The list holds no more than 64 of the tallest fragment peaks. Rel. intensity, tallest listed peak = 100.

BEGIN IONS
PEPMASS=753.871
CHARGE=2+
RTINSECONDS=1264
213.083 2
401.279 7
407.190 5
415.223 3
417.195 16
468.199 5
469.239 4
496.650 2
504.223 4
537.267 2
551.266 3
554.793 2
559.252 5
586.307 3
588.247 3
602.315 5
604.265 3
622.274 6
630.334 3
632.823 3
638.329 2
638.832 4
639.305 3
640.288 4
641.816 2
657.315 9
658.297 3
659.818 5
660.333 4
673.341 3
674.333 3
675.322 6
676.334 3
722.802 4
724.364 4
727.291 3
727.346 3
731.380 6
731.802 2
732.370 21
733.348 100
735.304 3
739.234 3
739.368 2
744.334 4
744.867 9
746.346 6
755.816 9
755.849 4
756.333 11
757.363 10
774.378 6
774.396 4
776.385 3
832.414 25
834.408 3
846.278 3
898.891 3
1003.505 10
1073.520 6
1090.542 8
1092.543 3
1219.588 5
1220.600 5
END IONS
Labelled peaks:
407.190 → y3
733.348 → y6
832.414 → y7
1003.505 → y8
1090.542 → y9
1219.588 → y10
659.818 → y11^2
417.195 → b4
504.223 → b5
675.322 → b6
774.396 → b7
1073.520 → y9-NH3
537.267 → y9-NH3^2
657.315 → b6-H2O
658.297 → b6-NH3
757.363 → b7-NH3
744.867 → p-H2O^2
1220.600 → y10 M+1
Best match: TSVESK(+43.01)VPTQMEK [90%]
Modifications: carbamylation on K6; Elemental formula: C62H107N17O24S; Calculated monoisotopic mass: 1505.7396 Da; Share of listed intensity explained: 55%; Cleavages seen: 7 of 12; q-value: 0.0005; Order not fixed by the main ion series: T1-S2, P8-Q10, M11-K13

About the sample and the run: The study asks how antifreeze protein III (AFP III) protects cynomolgus macaque sperm during cryopreservation. Sperm proteomes of three groups were compared: fresh sperm, sperm frozen-thawed without AFP III, and sperm frozen-thawed with 0.1 µg/ml AFP III. Proteins were cut into peptides with trypsin. Tandem mass spectra were obtained on timsTOF Pro.